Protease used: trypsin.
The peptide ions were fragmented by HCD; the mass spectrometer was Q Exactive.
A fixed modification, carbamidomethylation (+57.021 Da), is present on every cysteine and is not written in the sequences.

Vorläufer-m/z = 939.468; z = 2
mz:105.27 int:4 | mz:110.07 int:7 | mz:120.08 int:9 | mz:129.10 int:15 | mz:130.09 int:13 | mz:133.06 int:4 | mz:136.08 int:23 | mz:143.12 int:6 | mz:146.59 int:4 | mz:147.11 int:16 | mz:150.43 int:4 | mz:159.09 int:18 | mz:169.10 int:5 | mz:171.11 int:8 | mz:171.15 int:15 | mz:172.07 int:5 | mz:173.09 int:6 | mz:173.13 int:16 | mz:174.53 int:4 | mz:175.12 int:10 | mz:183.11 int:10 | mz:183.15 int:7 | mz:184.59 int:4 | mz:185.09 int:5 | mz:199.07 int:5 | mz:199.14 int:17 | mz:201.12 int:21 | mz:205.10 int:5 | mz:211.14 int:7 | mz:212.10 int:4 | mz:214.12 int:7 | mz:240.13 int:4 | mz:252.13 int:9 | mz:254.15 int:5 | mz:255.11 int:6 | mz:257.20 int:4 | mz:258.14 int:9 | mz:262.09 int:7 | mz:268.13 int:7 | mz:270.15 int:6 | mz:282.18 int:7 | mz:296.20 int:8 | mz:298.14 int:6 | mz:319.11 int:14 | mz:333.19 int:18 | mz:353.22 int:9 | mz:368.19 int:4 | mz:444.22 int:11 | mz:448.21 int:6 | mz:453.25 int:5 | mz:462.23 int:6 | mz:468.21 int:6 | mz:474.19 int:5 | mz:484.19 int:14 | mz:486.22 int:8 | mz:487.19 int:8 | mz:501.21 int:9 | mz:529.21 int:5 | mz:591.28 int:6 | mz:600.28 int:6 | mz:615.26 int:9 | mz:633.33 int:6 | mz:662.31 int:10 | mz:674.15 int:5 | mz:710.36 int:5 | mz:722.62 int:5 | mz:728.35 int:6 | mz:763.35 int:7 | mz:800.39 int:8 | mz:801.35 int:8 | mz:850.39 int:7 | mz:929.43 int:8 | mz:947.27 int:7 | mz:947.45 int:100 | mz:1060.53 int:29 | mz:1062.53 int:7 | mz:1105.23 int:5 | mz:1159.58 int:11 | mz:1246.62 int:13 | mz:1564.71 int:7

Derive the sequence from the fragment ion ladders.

The uncharged mass of the precursor at m/z 939.468 (2+) is 1876.921 Da.

y-ion series, C-terminus onward, starting at 19.018 (water plus a proton):
y1 147.11: +128.09 = K
y2 333.19: +186.08 = W
y3 462.23: +129.04 = E
y4 591.28: +129.05 = E
y5 662.31: +71.03 = A
y6 763.35: +101.04 = T
y7 850.39: +87.04 = S
y8 947.45: +97.06 = P
y9 1060.53: +113.08 = L/I
y10 1159.58: +99.05 = V
y11 1246.62: +87.04 = S
y? 1564.71: +318.09 = residues left unassigned
Step from the final y ion to the whole peptide (MH+): 313.22 = residues left unassigned

Sequence with mass gaps: [313.22][318.09]SVLPSTAEEWK. Each L may be isoleucine.

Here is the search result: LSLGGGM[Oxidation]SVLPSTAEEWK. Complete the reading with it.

313.22: LSL, 313.200 by calculation
318.09: GGGM[Oxidation], 318.100 by calculation
Calculated mass 1876.924 Da; observed 1876.921 Da.

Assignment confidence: 99%
Explained peaks: y1-H2O at 129.10; y1-NH3 at 130.09; internal LG-CO at 143.12; y1 at 147.11; immonium W at 159.09; internal LG at 171.11; internal GGG at 172.07; internal TA at 173.09; a2 at 173.13; b2-H2O at 183.11; internal LP-CO at 183.15; internal PS at 185.09; b2 at 201.12; internal LP at 211.14; internal SLG-H2O at 240.13; internal SLG at 258.14; internal GGM[Oxidation] at 262.09; b3-H2O at 296.20; internal GGGM[Oxidation] at 319.11; y2 at 333.19; b4-H2O at 353.22; y3-H2O at 444.22; y3 at 462.23; internal PSTAE at 486.22; y4 at 591.28; internal PSTAEE at 615.26; y5 at 662.31; y6 at 763.35; b9-H2O at 800.39; y7 at 850.39; y8-H2O at 929.43; y8 at 947.45; y9 at 1060.53; y10 at 1159.58; y11 at 1246.62; y15 at 1564.71